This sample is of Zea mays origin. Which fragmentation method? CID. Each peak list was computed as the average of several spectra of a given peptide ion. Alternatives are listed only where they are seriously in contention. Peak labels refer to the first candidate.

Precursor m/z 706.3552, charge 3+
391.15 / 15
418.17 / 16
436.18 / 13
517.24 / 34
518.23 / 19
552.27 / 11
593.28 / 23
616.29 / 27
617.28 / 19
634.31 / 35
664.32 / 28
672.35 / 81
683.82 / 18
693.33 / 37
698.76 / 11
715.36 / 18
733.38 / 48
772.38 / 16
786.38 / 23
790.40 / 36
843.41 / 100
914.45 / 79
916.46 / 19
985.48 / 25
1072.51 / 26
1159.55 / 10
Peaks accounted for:
y6: 672.35
y7 +N: 786.38
y8 +G: 843.41
y9 +A: 914.45
y10 +A: 985.48
y11 +S: 1072.51
y12 +S: 1159.55
y14²⁺ +PA: 664.32
b4: 436.18
b6 +VV: 634.31
b7 +V: 733.38
b8 +G: 790.40
y15-H2O²⁺: 683.82
b4-H2O: 418.17
b5-H2O: 517.24
b6-H2O: 616.29
b6-NH3: 617.28
b7-H2O: 715.36
b8-H2O: 772.38
Matches: {"SNFSVVVGPASSAAGNPDEIAK": "firm"}
Modifications: none
Chemical formula: C91H145N25O33
Backbone bonds with an ion: 11 of 21
Residues whose order the peaks leave open: S1-S4, P9-A10, P17-K22